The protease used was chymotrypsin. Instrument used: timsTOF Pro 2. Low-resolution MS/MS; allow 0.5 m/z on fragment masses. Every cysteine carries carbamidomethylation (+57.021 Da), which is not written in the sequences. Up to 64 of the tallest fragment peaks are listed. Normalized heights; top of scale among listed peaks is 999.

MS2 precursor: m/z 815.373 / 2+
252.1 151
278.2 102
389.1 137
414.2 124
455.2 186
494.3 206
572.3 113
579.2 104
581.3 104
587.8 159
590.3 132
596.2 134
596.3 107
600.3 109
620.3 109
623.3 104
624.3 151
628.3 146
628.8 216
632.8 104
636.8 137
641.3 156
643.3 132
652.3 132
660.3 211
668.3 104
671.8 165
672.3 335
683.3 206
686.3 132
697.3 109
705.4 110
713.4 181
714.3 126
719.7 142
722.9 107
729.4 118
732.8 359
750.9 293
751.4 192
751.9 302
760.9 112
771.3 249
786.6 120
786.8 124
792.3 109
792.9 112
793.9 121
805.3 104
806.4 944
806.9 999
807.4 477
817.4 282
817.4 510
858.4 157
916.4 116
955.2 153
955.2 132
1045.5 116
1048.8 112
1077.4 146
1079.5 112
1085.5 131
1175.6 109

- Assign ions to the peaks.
  precursor-H2O 2+ (806.4); b14 2+ (732.8); y14 2+ (750.9); y6 (771.3); b7 (660.3); y3 (455.2); y12 2+ (671.8); y11 2+ (628.3); y5 (643.3); y9 (1085.5); b5-H2O (414.2); b12 (1175.6)

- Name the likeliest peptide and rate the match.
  {"EGTSGIDAKKTSCEF": "almost certain"}